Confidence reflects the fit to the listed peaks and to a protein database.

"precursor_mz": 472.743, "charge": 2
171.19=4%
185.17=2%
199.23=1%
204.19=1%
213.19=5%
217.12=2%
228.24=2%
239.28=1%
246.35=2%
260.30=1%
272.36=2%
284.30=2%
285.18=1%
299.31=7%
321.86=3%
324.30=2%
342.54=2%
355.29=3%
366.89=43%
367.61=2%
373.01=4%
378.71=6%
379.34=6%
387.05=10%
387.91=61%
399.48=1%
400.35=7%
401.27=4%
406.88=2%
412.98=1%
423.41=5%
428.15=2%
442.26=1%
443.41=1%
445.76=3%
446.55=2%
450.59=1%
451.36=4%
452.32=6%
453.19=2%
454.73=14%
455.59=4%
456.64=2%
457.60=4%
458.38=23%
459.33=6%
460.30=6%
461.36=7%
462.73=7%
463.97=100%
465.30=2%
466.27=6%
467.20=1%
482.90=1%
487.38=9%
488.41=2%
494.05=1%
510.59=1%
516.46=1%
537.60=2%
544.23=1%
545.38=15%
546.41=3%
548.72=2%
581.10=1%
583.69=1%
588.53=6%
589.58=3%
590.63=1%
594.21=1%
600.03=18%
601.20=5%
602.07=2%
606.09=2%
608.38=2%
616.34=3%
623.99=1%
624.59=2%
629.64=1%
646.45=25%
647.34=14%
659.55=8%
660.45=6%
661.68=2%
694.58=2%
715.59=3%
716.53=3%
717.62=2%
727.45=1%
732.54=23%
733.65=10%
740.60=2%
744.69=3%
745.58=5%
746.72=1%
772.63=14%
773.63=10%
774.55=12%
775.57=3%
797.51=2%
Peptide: GIQTSPDAR
Estimated confidence: 90%
Backbone bonds with an ion: 5 of 8
Matched peaks:
y2 246.35
y4 458.38
y5 545.38
y6 646.45
y7 774.55
y7 2+ 387.91
b2 171.19
b3 299.31
b4 400.35
b5 487.38
parent-H2O 2+ 463.97
b5 iso1 488.41
y5 iso1 546.41
y6 iso1 647.34
y7 iso1 775.57

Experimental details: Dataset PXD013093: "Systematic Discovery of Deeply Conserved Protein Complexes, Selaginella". Species sampled: Selaginella moellendorffii. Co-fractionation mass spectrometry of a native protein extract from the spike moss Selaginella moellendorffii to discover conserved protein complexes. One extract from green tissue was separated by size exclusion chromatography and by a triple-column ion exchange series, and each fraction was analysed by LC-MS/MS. Sample details: run type: fraction series; material: green tissue; extract: native protein extract, size exclusion chromatography; fraction: SEC fraction 23. Digestion of the proteins employed trypsin. Source instrument: Orbitrap Fusion Lumos. Expect fragment mass errors of up to 0.5 m/z.